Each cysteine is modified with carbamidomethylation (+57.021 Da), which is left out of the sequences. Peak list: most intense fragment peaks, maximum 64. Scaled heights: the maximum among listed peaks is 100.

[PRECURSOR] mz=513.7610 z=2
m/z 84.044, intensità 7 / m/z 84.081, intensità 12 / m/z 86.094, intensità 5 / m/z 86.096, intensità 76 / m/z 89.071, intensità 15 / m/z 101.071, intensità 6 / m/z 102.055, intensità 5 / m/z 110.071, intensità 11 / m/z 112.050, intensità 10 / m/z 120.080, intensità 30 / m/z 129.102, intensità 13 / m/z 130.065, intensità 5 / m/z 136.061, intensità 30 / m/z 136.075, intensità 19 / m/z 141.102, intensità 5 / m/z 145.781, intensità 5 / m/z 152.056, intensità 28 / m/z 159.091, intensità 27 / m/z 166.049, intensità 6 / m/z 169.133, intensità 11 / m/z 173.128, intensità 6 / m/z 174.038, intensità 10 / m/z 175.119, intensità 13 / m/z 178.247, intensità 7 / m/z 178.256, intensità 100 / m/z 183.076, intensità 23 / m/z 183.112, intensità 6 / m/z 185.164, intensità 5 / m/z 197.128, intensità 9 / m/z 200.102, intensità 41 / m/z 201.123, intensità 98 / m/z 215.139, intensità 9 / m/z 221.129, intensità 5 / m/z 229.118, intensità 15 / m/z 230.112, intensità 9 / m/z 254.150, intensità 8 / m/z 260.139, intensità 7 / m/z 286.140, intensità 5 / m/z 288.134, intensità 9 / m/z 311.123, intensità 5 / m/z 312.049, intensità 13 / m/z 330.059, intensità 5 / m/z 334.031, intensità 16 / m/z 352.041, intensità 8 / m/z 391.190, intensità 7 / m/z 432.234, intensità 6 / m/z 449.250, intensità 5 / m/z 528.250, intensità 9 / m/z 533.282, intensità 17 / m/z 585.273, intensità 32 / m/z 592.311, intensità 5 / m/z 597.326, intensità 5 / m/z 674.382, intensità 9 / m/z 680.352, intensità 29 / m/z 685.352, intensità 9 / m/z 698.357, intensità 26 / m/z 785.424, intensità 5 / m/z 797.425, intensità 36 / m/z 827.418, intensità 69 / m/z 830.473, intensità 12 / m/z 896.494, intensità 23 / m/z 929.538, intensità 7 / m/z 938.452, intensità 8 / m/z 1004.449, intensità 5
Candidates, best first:
* AQFFTWAR (confidence 0.99)
PTMs: none; Elemental formula: C50H67N13O11; Monoisotopic mass: 1025.5083 Da; Mass error: -0.8 ppm; Matched intensity: 25%; Bond coverage: 5 of 7; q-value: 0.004; Source protein: Acyl-CoA dehydrogenase family member 10 (ACAD10, Q6JQN1); Protein positions: 1027-1034; Observed mass: 1025.507 Da; Order not shown by the fragments: A1-Q2, W6-A7
What each peak is: 827.418 -> y6, 200.102 -> b2, 120.080 -> imm F, 680.352 -> y5, 159.091 -> imm W, 183.076 -> b2-NH3, 533.282 -> y4, 175.119 -> y1, 938.452 -> y7-NH3, 84.044 -> imm Q-NH3, 432.234 -> y3, 101.071 -> imm Q

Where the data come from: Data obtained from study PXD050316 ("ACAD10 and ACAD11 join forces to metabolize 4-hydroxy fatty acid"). Taxon: Homo sapiens. Recorded for this sample: material: cell lysate affinity pull-down; extract: anti-HA pull-down. The proteins had been digested by trypsin. Instrument: Orbitrap Fusion Lumos, HCD.